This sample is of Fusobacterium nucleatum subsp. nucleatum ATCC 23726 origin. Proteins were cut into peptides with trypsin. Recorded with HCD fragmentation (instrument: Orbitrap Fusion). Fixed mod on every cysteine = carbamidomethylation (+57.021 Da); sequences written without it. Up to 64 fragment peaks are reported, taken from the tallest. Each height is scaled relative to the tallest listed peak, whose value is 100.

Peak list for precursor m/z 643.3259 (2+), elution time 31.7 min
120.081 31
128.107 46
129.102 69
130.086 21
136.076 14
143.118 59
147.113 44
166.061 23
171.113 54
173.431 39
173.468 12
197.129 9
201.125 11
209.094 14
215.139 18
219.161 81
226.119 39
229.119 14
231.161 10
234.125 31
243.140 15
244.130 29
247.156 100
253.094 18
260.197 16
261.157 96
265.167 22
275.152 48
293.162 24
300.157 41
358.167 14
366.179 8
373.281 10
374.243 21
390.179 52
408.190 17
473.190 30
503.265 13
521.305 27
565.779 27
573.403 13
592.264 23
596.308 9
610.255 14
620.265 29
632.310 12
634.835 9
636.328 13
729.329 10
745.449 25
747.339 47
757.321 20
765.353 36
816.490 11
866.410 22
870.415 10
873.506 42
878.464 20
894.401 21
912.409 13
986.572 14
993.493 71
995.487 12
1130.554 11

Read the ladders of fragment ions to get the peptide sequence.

Precursor m/z 643.3259 at 2+ works out to 1284.637 Da neutral mass.

From the C-terminus, the y series, with water plus one proton (19.018) as its origin:
y1 147.113: +128.095 = K
y2 261.157: +114.044 = N
y3 374.243: +113.086 = L/I
y4 521.305: +147.062 = F
y5 636.328: +115.023 = D
y7 878.464: +242.136 = perhaps E + L/I, or K + N (order unknown)
y8 993.493: +115.029 = D
y9 1130.554: +137.061 = H
What remains between the final y ion and the whole peptide (MH+)? 155.09 = L/I with the terminal +42.01

b series read N-terminus first; origin at a proton (1.007):
b ion 293.162: +292.155 = an unassigned stretch
b ion 408.190: +115.028 = D
b ion 765.353: +357.163 = an unassigned stretch
b ion 912.409: +147.056 = F
The gap from the last b ion to the whole peptide (MH+, less water) is 355.22, which corresponds to an unassigned stretch

That gives [Acetyl]-LHD<242.136>DFLNK; these steps do not settle the rest. I and L are not distinguished.

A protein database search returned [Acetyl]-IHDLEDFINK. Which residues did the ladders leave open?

Gap 242.136 -> LE (242.127)
Calculated mass 1284.635 Da; observed 1284.637 Da.

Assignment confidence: 0.85
Fragment ions:
120.081 F immonium
128.107 a_1
129.102 y_1-H2O
130.086 y_1-NH3
147.113 y_1
201.125 int. DL-CO
229.119 int. DL
244.130 y_2-NH3
253.094 int. HD
261.157 y_2
265.167 a_2
275.152 b_2-H2O
293.162 b_2
366.179 int. HDL
374.243 y_3
390.179 b_3-H2O
408.190 b_3
473.190 int. DLED
503.265 b_4-H2O
521.305 y_4
565.779 y_9^2
632.310 b_5-H2O
636.328 y_5
747.339 b_6-H2O
765.353 b_6
878.464 y_7
894.401 b_7-H2O
912.409 b_7
993.493 y_8
1130.554 y_9